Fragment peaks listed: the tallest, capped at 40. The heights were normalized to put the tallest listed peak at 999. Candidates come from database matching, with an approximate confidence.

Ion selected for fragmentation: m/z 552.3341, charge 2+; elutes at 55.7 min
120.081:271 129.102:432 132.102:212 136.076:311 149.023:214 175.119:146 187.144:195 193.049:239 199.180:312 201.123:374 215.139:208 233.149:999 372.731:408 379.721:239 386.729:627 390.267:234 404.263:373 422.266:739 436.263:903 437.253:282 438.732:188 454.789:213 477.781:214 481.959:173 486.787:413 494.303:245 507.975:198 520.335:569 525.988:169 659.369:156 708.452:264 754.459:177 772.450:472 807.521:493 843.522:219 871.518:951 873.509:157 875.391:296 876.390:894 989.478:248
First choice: KM[+15.9949]RNLLVTI [0.99]
Molecular formula: C48H90N14O13S; Backbone bonds with an ion: 4 of 8; Protein: Zinc finger protein 200 (ZNF200, P98182); Taxon: Homo sapiens; Order taken from the database: K1-L5
Peak identities: 233.149 [y(2)] | 871.518 [b(7)] | 436.263 [b(7)++] | 386.729 [b(6)++] | 520.335 [prec-CH4SO++] | 807.521 [b(7)-CH4SO] | 772.450 [b(6)] | 486.787 [b(8)++] | 708.452 [b(6)-CH4SO] | 843.522 [a(7)] | 477.781 [b(8)-H2O++] | 132.102 [y(1)] | 215.139 [y(2)-H2O] | 659.369 [b(5)]

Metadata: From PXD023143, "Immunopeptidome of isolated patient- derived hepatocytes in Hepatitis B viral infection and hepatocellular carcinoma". The sample was prepared from Homo sapiens. The sample: extract: HLA-I bound peptides (immunoprecipitation). Measurement was carried out with no protease digestion. The fragmentation method was HCD, and the measurements were made on Orbitrap Fusion Lumos.